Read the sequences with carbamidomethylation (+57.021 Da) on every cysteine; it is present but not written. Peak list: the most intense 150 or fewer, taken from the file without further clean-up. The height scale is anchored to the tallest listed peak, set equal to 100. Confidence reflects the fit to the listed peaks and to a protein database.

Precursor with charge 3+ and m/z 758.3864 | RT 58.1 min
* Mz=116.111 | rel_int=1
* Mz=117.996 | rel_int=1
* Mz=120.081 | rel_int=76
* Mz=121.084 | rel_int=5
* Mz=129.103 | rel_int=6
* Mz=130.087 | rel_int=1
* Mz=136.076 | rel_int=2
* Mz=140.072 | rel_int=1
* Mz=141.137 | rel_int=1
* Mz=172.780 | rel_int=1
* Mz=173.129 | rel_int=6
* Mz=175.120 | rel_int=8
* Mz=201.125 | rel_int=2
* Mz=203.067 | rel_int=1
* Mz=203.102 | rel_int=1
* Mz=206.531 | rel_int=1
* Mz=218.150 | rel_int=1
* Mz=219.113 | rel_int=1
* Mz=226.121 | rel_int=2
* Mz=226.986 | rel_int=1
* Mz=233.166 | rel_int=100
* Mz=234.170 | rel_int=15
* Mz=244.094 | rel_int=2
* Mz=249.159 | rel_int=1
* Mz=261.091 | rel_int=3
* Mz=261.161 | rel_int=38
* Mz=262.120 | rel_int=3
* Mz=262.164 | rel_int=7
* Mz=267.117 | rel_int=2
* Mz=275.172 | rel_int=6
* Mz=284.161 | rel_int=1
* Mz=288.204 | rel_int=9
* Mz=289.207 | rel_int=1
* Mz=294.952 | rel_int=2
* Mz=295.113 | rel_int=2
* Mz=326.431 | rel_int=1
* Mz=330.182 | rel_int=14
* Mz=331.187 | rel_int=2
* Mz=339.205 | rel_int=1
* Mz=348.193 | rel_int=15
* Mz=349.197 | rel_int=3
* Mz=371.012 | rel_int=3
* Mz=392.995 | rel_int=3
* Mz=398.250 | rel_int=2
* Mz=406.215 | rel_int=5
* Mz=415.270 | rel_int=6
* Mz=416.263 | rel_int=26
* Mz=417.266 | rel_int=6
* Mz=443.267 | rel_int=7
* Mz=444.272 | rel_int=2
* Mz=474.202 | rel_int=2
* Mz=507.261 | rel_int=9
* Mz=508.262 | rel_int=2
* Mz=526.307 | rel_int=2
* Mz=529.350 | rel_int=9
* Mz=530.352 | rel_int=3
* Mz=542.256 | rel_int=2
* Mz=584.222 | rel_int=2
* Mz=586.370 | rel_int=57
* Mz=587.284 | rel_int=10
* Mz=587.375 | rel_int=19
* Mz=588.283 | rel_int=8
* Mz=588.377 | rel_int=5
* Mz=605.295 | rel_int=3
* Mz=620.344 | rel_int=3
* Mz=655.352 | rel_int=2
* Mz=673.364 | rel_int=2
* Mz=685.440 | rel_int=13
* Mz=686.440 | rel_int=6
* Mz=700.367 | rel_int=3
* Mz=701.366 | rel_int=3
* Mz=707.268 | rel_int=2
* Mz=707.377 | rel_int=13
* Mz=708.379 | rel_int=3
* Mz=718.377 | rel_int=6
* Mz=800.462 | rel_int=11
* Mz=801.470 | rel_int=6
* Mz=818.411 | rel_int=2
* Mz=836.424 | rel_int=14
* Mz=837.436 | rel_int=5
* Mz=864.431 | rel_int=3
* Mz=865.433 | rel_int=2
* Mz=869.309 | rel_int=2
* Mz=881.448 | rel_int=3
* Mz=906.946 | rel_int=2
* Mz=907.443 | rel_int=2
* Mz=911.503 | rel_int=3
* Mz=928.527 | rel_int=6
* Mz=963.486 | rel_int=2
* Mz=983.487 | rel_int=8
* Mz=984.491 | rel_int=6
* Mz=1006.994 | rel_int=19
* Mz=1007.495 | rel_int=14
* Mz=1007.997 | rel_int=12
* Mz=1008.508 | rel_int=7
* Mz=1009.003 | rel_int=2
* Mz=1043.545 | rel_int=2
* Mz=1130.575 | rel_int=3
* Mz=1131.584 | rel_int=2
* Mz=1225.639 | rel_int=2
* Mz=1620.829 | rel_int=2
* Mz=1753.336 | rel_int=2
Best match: FLSLTEEDLNKFESLTMGAK
Probability: 0.99
Mods: none; Monoisotopic mass: 2272.1297 Da; Mass error: +3.4 ppm; From protein: Zinc finger CCHC domain-containing protein 14 (ZCCHC14, Q8WYQ9); Location: 325-344; Stretches of unproven order: F1-L2, T5-L9, N10-K11, A19-K20
Ion assignments: 218.150 y2; 275.172 y3; 406.215 y4; 507.261 y5; 620.344 y6; 707.377 y7; 836.424 y8; 983.487 y9; 1225.639 y11; 906.946 y16^2; 963.486 y17^2; 1006.994 y18^2; 261.161 b2; 348.193 b3; 129.103 y1-H2O; 130.087 y1-NH3; 201.125 y2-NH3; 818.411 y8-H2O; 718.377 y13-H2O^2; 330.182 b3-H2O; 443.267 b4-H2O; 673.364 b6-H2O; 233.166 a2; 120.081 imm(F); 121.084 imm(F) iso1; 234.170 a2 iso1; 262.164 b2 iso1; 331.187 b3-H2O iso1; 349.197 b3 iso1; 444.272 b4-H2O iso1; 508.262 y5 iso1; 708.379 y7 iso1; 907.443 y16^2 iso1; 984.491 y9 iso1; 1007.495 y18^2 iso1; 1007.997 y18^2 iso2

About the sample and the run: Species: Homo sapiens. Proteolysis was carried out with trypsin. Fragmentation mode: HCD.